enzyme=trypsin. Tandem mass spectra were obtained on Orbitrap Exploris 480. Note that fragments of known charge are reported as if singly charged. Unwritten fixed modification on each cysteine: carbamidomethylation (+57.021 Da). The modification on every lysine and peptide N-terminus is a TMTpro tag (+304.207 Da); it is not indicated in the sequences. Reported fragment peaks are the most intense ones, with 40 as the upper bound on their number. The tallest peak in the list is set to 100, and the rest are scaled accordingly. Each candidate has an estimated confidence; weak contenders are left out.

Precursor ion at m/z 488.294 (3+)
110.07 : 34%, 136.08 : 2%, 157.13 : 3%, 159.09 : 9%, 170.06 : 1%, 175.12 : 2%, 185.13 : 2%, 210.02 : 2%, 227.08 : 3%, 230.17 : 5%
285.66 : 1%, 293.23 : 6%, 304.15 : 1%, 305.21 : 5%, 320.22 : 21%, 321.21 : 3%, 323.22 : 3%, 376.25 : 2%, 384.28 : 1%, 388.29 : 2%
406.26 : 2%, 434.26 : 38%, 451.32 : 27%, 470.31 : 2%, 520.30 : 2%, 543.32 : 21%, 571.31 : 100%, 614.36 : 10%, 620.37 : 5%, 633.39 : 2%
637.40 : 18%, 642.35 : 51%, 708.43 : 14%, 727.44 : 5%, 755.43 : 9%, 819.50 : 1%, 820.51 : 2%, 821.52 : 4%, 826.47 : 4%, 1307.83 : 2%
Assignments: 110.07 (imm. H), 157.13 (internal-AL-CO), 159.09 (imm. W), 185.13 (internal-AL), 305.21 (whole tag), 406.26 (a1), 434.26 (b1), 451.32 (y1), 543.32 (a2), 571.31 (b2), 614.36 (a3), 620.37 (y2-NH3), 637.40 (y2), 642.35 (b3), 708.43 (y3), 727.44 (a4), 755.43 (b4), 821.52 (y4), 826.47 (b5)
Best hit: EHALAWK
Match probability: 99%
Close rivals: nothing close
Molecular formula: C56[13C]14H109N13[15N]4O16
Monoisotopic mass: 1461.8589 Da
Measured neutral mass: 1461.860 Da
Order taken from the database: none